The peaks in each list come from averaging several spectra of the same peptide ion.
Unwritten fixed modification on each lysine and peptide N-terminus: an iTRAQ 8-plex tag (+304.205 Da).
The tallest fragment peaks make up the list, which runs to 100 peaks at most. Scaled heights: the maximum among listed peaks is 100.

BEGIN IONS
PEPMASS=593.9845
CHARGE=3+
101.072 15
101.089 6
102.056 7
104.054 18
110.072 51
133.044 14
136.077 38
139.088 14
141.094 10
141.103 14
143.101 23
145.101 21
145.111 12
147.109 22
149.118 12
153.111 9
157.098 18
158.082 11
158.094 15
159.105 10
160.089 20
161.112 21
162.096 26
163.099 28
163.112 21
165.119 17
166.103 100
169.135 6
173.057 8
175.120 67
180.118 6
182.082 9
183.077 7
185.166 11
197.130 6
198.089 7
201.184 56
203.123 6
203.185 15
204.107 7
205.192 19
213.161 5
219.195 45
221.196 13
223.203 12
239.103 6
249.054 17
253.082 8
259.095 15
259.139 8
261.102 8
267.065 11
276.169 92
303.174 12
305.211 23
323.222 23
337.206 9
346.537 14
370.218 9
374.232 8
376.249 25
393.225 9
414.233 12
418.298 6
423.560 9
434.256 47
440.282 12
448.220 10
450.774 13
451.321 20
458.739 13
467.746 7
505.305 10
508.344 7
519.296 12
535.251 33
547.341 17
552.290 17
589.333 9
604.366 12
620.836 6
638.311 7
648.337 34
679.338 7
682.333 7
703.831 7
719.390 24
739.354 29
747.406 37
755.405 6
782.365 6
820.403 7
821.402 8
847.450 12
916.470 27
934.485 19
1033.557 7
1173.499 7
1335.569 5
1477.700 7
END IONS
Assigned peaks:
- y1, 175.120
- y2, 276.169
- y4, 448.220
- y5, 535.251
- y6, 648.337
- y7, 747.406
- b1, 434.256
- b2, 547.341
- b3, 604.366
- b4, 719.390
- b5, 847.450
- b6, 934.485
- b7, 1033.557
- y1-17, 158.094
- y2-17, 259.139
- y9-17^2, 458.739
- b6-18, 916.470
- internal-QSVV, 414.233
- Imm-Q, 101.072
- Imm-E, 102.056
- intact tag, 305.211
Shortlist:
1. ELGDQSVVISGDTR (confident)
Mods: only the fixed ones
Chemical formula: C67[13C]7H126N21[15N]O28
Matched intensity: 31%
Bond coverage: 12 of 13
Protein: Uncharacterized protein YkgG (ykgG, P77433)
Position in protein: 80-93
Species: Escherichia coli

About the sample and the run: The sample material stems from Escherichia coli. For these spectra the fragmentation method was HCD.